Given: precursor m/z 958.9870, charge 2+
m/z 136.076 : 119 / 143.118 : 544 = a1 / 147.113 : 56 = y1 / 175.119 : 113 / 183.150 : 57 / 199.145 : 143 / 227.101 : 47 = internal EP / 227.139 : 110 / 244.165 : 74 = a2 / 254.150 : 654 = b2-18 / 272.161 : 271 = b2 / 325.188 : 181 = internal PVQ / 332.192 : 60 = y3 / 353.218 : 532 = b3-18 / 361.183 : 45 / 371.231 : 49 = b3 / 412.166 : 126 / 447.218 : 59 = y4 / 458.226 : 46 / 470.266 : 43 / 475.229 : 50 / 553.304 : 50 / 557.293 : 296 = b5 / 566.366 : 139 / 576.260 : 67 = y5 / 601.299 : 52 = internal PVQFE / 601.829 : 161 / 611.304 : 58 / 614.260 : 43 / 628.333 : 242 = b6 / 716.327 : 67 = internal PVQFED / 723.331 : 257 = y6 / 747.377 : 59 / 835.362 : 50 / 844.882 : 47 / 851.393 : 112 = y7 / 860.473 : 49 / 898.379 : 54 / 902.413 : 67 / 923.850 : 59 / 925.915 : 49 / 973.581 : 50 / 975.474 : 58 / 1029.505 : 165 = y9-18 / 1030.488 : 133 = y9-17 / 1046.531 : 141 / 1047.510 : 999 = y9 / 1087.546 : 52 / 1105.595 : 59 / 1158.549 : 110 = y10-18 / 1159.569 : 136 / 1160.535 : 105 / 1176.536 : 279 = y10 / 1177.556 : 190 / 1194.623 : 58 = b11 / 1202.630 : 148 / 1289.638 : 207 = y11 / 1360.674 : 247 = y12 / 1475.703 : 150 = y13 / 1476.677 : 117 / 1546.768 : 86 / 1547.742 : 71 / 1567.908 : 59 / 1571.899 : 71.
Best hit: [+57.0215]-LTVADALEPVQFEDGQK (70%)

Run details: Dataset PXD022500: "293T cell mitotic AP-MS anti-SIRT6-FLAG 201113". In terms of species, the sample is from Homo sapiens. Sample details: strain: HEK293T; material: cells; treatment: paclitaxel (mitotic arrest); time: mitosis; medium: DMEM with 10% fetal bovine serum; extract: anti-FLAG immunoprecipitation, in-gel digest. The protease here was trypsin. Peptides were fragmented with HCD and the spectra were recorded on Q Exactive HF.